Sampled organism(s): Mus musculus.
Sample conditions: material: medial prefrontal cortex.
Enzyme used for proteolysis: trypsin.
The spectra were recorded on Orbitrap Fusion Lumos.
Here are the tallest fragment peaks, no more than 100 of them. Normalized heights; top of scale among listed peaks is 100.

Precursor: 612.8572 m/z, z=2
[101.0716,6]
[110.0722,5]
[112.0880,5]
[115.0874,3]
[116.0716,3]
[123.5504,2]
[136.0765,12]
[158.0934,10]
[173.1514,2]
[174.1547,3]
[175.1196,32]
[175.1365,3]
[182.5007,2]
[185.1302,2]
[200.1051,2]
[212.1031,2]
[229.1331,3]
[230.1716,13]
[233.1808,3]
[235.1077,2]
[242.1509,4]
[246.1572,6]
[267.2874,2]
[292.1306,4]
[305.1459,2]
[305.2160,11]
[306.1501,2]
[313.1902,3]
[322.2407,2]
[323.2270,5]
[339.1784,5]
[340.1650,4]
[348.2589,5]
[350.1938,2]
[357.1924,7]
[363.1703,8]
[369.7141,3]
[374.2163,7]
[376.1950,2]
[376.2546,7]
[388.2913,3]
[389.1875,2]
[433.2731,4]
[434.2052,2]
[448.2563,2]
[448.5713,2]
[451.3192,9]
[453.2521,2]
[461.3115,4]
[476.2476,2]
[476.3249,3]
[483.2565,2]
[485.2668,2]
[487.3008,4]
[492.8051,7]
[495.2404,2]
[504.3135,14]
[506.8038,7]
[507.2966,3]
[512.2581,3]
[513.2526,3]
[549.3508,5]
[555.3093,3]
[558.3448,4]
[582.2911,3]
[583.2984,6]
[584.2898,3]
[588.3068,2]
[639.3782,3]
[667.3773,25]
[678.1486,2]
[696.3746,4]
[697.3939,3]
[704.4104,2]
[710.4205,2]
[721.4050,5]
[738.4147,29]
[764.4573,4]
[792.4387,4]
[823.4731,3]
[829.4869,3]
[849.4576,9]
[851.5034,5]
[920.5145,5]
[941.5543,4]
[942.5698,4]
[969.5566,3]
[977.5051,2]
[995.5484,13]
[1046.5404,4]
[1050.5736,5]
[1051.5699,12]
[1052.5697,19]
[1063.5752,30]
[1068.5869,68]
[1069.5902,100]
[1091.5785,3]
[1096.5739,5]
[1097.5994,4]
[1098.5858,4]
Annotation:
ion	m/z
y1 +R	175.12
y2 +A	246.16
y3 +Q	374.22
y4 +I	487.30
y5 +A	558.34
y6 +Y	721.41
y7 +A	792.44
y8 +G	849.46
b1 +(+304.21)-A	376.25
b2 +G	433.27
b3 +A	504.31
b4 +Y	667.38
b5 +A	738.41
b6 +I	851.50
y1-NH3	158.09
y2-NH3	229.13
y3-NH3	357.19
a1	348.26
a4	639.38
a5	710.42
internal GAY	292.13
internal AIQ	313.19
internal GAYA	363.17
Q immonium	101.07
R-NH3 immonium	112.09
Y immonium	136.08
whole tag	305.22
Assignment: (+304.21)-AGAYAIQAR
Reliability: 99%
Share of listed intensity explained: 34%; Bond coverage: 8 of 8; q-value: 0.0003; Taxon: Mus musculus; Observed mass: 1223.700 Da; Residues the ladder does not order: none